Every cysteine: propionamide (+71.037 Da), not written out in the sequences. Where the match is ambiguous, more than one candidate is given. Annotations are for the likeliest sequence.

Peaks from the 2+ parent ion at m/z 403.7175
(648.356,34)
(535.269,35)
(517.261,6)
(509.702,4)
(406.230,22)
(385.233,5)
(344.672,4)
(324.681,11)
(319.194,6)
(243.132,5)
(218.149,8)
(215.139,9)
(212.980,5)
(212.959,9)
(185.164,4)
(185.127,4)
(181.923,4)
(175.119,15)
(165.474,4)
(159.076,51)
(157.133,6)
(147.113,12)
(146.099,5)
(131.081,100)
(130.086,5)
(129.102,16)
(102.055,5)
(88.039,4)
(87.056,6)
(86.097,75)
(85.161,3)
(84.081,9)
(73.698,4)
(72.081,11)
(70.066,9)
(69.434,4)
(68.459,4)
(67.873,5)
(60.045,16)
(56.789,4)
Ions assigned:
147.11,y1 +K
218.15,y2 +A
319.19,y3 +T
406.23,y4 +S
535.27,y5 +E
648.36,y6 +L
324.68,y6^2+
159.08,b2 +SA
129.10,y1-18
130.09,y1-17
517.26,y5-18
60.05,a1
131.08,a2
157.13,int. AL-28
185.13,int. AL
215.14,int. LE-28
243.13,int. LE
84.08,imm(K-17)
86.10,imm(L/I)
102.06,imm(E)
Candidates, best first:
1) SALESTAK | 0.99
Modifications: none; Chemical formula: C33H59N9O14; Theoretical neutral mass: 805.4181 Da; Explained intensity: 79%; Backbone bonds with an ion: 6 of 7

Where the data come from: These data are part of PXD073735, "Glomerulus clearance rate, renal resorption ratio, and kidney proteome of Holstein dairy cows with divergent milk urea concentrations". The sample is from Bos taurus. Sample conditions: strain: German Holstein; material: kidney cortex and medulla; medium: total mixed ration, 15% crude protein. Digestion protease: trypsin. The instrument was Q Exactive HF.